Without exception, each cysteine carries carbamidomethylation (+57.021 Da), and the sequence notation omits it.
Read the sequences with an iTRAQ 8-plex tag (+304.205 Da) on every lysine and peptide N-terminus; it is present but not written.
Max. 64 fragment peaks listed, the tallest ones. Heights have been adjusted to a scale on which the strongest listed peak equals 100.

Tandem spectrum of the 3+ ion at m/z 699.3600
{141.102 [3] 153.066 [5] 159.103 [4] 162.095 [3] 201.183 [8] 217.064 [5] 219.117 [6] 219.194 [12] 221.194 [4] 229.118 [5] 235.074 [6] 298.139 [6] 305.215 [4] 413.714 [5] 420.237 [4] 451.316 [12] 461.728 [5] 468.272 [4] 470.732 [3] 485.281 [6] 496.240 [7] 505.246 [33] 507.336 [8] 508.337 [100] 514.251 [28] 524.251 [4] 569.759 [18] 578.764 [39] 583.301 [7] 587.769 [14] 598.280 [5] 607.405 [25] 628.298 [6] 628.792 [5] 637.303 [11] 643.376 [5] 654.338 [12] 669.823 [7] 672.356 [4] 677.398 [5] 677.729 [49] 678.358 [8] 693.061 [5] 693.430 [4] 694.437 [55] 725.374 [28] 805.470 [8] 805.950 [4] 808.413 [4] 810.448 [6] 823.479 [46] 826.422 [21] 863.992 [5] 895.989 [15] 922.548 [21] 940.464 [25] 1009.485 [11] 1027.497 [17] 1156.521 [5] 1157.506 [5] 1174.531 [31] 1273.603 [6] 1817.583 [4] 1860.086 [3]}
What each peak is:
- y(2), 508.337
- y(4), 694.437
- y(5), 823.479
- b(8), 1174.531
- b(4), 725.374
- b(6), 940.464
- y(3), 607.405
- b(5), 826.422
- y(6), 922.548
- b(7), 1027.497
- b(3), 654.338
- y(1), 451.316
- b(7)-H2O, 1009.485
- y(5)-H2O, 805.470
- b(2), 583.301
- b(9), 1273.603
- int. SM(ox), 235.074
- b(8)-NH3, 1157.506
- b(8)-H2O, 1156.521
- int. VE, 229.118
- int. SM(ox)-H2O, 217.064
- b(1), 420.237
- b(5)-H2O, 808.413
- cleaved tag, 305.215
Proposed sequence: DYAATNSM(ox)VESVGK
Match probability: 99%
Molecular formula: C75[13C]14H146N22[15N]2O31S
Monoisotopic mass: 2095.0717 Da
Share of listed intensity explained: 55%
Cleavages seen: 13 of 13
Measured neutral mass: 2095.058 Da
Order not shown by the fragments: none

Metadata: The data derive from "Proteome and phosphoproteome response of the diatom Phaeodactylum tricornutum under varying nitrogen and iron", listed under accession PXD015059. Sample source (organism): Phaeodactylum tricornutum. The instrument in this experiment was LTQ Orbitrap Velos.